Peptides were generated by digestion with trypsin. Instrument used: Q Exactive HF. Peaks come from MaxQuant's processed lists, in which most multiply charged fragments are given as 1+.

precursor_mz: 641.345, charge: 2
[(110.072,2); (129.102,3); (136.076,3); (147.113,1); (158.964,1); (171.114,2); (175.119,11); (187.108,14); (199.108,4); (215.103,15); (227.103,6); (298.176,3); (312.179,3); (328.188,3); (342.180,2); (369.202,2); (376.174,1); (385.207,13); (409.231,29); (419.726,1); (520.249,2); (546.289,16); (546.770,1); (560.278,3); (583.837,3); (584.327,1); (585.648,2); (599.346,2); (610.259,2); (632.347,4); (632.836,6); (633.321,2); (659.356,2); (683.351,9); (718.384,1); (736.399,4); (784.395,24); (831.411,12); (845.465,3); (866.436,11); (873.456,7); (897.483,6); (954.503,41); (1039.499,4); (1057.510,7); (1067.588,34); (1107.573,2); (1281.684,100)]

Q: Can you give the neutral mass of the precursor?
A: 1280.675 Da, i.e. (m/z − 1.00728) × 2.

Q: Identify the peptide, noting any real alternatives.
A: DVIGITHHPHR
ID confidence: confident
Close rivals: none close

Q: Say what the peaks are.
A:
imm. H: 110.07
internal IG: 171.11
y1+: 175.12
a2+: 187.11
b2+: 215.10
y2+: 312.18
b3+: 328.19
y5++: 342.18
internal THH: 376.17
b4+: 385.21
y3+: 409.23
y4+: 546.29
y10++: 583.84
b6+: 599.35
parent-H2O++: 632.35
parent-NH3++: 632.84
y5+: 683.35
b7-H2O+: 718.38
b7+: 736.40
y6+: 784.40
a8+: 845.47
b8+: 873.46
y7+: 897.48
y8+: 954.50
y9+: 1067.59
b10+: 1107.57
parent+: 1281.68

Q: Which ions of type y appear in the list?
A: y1, y2, y3, y4, y5, y6, y7, y8, y9 and y10.

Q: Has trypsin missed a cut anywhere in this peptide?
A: No site was missed.

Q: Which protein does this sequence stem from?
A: Suppressor of mec-8 and unc-52 protein homolog 1 (SMU1, Q8W117), residues 484 to 494 (not unique: other genes encoding it, 2).